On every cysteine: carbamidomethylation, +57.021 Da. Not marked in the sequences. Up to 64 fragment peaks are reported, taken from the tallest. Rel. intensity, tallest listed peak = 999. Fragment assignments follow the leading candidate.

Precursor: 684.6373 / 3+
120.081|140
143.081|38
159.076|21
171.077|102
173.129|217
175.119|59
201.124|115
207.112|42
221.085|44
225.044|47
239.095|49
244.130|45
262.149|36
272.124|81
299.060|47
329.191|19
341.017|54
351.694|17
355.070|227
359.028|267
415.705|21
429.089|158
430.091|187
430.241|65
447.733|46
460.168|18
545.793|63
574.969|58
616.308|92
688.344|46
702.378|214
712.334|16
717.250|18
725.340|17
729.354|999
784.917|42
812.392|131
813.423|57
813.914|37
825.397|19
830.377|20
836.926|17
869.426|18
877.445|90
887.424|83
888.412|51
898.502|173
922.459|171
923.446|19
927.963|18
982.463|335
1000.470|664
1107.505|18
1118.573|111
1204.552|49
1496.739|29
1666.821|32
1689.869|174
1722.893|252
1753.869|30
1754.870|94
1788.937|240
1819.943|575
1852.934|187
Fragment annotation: y1 at 175.119; y3 at 329.191; y4 at 430.241; y6 at 616.308; y7 at 729.354; y8^2 at 415.705; y9 at 887.424; y10 at 1000.470; y12 at 1204.552; b5 at 460.168; y4-17^2 at 207.112; y7-17 at 712.334; y8-18 at 812.392; y10-18 at 982.463; b8-18 at 717.250; int P(+15.99)GT at 272.124; imm F at 120.081
Ranked matches:
1. GDTGEMGSIGFP(+15.99)GTP(+15.99)GETGPR 90%
PTMs: oxidation on P12 and oxidation on P15; Intensity explained: 38%; Bond coverage: 10 of 20; From protein: Collagen alpha-1(IV) chain (LOC113501210, A0A7E5WBL6); Order taken from the database: G1-E5, M6-I9, G10-F11, G16-E17, G19-P20

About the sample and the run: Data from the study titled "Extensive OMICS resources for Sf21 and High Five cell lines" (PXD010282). Organisms in this study: Spodoptera frugiperda and Trichoplusia ni. Sample details: strain: High Five; material: cells; extract: tryptic peptides, high pH reversed-phase prefractionated; method: MaxQuant Andromeda peak list, HCD FTMS. Peptides were generated by digestion with trypsin. Fragments with a clear isotope pattern were recalculated as singly charged ions.